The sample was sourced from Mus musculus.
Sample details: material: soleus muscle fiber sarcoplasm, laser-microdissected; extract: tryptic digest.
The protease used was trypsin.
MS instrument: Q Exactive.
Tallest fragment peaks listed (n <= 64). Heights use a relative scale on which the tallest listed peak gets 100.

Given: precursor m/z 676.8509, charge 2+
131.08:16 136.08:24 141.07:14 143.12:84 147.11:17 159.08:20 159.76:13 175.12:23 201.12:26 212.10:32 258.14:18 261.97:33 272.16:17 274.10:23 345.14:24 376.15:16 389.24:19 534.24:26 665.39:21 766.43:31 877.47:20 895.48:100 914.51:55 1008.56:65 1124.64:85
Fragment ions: 147.11 (y1) | 389.24 (y3) | 665.39 (y5) | 766.43 (y6) | 895.48 (y7) | 1008.56 (y8) | 159.08 (b2) | 345.14 (b4) | 258.14 (y2-18) | 877.47 (y7-18) | 141.07 (b2-18) | 212.10 (b3-18) | 131.08 (a2) | 274.10 (internal SAD) | 136.08 (imm. Y)
Hits: {"ASADIETYLLEK": "99%"}
Calculated mass: 1351.6871 Da
Error: +0.1 ppm
Intensity explained: 54%
Bonds covered: 7 of 11
Measured neutral mass: 1351.687 Da
Peptide ends: one end was not made by the enzyme